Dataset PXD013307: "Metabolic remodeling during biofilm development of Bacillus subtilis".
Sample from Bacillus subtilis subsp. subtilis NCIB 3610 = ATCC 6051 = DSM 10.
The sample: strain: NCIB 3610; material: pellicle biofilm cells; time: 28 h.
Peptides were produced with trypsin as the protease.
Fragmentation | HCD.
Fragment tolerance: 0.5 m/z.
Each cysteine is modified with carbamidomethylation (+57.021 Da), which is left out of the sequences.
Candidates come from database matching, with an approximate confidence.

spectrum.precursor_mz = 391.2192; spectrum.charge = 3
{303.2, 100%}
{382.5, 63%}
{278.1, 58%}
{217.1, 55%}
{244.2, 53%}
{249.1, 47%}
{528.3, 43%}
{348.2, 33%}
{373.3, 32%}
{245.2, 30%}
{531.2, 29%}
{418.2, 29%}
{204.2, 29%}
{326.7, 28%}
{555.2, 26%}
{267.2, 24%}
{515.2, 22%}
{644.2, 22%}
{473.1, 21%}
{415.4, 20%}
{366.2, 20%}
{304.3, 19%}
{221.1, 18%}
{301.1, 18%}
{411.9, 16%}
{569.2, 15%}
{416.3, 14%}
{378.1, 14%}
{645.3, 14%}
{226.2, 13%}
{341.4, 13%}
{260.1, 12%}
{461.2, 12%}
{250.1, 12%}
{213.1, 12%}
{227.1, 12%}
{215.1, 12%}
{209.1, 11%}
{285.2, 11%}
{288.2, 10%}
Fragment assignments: y(2) +KR = 303.2, y(3) +D = 418.2, y(4) +I = 531.2, y(5) +I = 644.2, y(7)²⁺ +GQ = 415.4, b(5) = 528.3
Suggested sequence: VQDGQIIDKR
Assignment confidence: 0.98
Modifications: none; Formula: C49H86N16O17; Monoisotopic mass: 1170.6357 Da; Error: +0.1 ppm; Share of listed intensity explained: 23%; Bonds covered: 5 of 9; Precursor neutral mass: 1170.636 Da; Order not shown by the fragments: V1-D3, G4-Q5, K9-R10